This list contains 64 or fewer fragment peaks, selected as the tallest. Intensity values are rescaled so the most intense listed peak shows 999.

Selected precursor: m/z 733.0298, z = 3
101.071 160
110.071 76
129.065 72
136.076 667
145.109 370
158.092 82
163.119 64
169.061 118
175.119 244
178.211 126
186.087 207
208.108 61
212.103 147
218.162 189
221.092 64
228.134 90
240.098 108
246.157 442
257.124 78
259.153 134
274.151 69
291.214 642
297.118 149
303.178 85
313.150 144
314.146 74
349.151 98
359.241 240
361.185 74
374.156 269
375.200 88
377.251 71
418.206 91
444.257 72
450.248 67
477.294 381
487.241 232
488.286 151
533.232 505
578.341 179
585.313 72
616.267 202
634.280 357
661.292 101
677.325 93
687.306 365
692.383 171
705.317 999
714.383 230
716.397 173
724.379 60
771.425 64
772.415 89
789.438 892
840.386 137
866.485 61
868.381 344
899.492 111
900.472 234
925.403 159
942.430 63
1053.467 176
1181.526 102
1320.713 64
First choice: (+144.10)-SEGDTAYGQQVQPNTWK(+144.10)
Probability: 0.99
PTMs: an iTRAQ 4-plex tag on the N-terminus and an iTRAQ 4-plex tag on K17
Chemical formula: C90[13C]6H145N25[15N]2O32
Error: -0.7 ppm
Share of listed intensity explained: 69%
Source protein: Lipoma-preferred partner homolog (Lpp, Q8BFW7)
Protein positions: 312-328
Species: Mus musculus
Neutral mass: 2196.068 Da
Residues the ladder does not order: S1-E2, V11-Q12
Identified fragments: {"Q immonium": 101.071, "Y immonium": 136.076, "intact tag": 145.109, "internal GQ-CO": 158.092, "internal GQ": 186.087, "internal PN": 212.103, "internal YG": 221.092, "internal QV": 228.134, "internal QQ": 257.124, "y1": 291.214, "internal PNT": 313.150, "internal GQQ": 314.146, "internal YGQ": 349.151, "b2": 361.185, "b3": 418.206, "y6-H2O++": 450.248, "y2": 477.294, "b4": 533.232, "y3": 578.341, "b5-H2O": 616.267, "b5": 634.280, "a6": 677.325, "b6-H2O": 687.306, "y4": 692.383, "b6": 705.317, "y5-H2O": 771.425, "y5-NH3": 772.415, "y5": 789.438, "a7": 840.386, "b7": 868.381, "y6-H2O": 899.492, "y6-NH3": 900.472, "b8": 925.403, "b9": 1053.467, "b10": 1181.526}

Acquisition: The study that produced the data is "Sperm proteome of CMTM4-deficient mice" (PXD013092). The sample analysed here came from Mus musculus. Experimental condition: material: sperm; itraq mix: Cmtm4 knockout and wild type. Enzyme used for proteolysis: trypsin. The experiment used Q Exactive as its mass spectrometer.